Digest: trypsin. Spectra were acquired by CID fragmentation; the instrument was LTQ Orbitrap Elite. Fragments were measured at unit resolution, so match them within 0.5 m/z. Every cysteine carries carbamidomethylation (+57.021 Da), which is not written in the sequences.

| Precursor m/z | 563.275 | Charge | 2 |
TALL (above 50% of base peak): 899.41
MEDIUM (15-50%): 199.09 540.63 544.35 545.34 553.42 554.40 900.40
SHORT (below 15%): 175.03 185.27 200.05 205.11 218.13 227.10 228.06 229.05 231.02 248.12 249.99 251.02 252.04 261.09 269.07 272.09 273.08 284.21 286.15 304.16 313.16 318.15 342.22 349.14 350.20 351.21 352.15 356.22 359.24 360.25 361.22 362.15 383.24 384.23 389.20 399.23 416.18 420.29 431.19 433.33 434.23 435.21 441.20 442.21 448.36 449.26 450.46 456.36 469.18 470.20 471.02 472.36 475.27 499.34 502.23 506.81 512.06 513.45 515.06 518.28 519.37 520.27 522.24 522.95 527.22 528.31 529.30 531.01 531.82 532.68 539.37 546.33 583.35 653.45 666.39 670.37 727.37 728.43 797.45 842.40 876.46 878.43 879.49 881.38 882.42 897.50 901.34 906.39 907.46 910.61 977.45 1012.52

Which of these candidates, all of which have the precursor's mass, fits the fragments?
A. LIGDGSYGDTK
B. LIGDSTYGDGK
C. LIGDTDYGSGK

Which one? A, LIGDGSYGDTK. Per candidate, the matched b and y ions number 15 for A, 10 for B and 10 for C.

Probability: 99%
Identified fragments:
199.09 a2
227.10 b2
248.12 y2
284.21 b3
399.23 b4
420.29 y4
456.36 b5
583.35 y5
670.37 y6
727.37 y7
728.43 y7 M+1
842.40 y8
878.43 b9
879.49 b9 M+1
881.38 y9-H2O
899.41 y9
900.40 y9 M+1